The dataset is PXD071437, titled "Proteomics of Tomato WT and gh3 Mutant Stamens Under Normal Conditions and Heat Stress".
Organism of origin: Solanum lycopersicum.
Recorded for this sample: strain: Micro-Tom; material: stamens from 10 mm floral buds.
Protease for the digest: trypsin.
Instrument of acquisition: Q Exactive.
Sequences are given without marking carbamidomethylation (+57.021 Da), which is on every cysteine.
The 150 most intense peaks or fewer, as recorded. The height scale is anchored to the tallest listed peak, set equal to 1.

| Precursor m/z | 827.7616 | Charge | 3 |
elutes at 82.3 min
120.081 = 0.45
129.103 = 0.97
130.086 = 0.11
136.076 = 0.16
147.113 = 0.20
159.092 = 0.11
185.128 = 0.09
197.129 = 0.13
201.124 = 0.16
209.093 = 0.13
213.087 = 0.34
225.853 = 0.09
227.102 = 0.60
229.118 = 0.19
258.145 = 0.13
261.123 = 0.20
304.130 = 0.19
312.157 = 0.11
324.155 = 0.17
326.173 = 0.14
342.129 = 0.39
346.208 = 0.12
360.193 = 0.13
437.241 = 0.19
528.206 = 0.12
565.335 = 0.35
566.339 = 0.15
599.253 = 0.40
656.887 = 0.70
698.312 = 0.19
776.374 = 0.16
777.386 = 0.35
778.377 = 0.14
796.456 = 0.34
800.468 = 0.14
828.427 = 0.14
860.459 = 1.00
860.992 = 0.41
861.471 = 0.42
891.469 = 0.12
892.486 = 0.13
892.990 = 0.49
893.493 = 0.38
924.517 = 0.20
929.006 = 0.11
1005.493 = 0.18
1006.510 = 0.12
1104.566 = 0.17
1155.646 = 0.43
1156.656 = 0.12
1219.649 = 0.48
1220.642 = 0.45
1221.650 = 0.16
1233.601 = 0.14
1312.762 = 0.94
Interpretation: VPDEWAPPEIKPYVPVEM[Oxidation]LQK
ID confidence: very likely
Modifications: oxidation on M18 | Molecular formula: C116H177N25O33S | Theoretical neutral mass: 2480.2661 Da | Intensity explained: 46% | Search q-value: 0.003 | Taxon: Solanum lycopersicum
Fragment ions: 129.103 = y1-H2O | 130.086 = y1-NH3 | 136.076 = Y immonium | 147.113 = y1 | 159.092 = W immonium | 197.129 = b2 | 258.145 = y2-NH3 | 312.157 = b3 | 324.155 = y5-NH3 2+ | 326.173 = int. PVE | 342.129 = int. PDE | 360.193 = int. PYV | 437.241 = int. PPEI | 528.206 = int. PDEW | 565.335 = int. PPEIK | 566.339 = int. PPEIK iso1 | 698.312 = b6 | 796.456 = y7-CH4SO | 860.459 = y7 | 892.486 = y15 2+ | 1104.566 = y9-H2O | 1155.646 = y10-CH4SO | 1156.656 = y10-CH4SO iso1 | 1219.649 = y10 | 1220.642 = y10 iso1 | 1221.650 = y10 iso2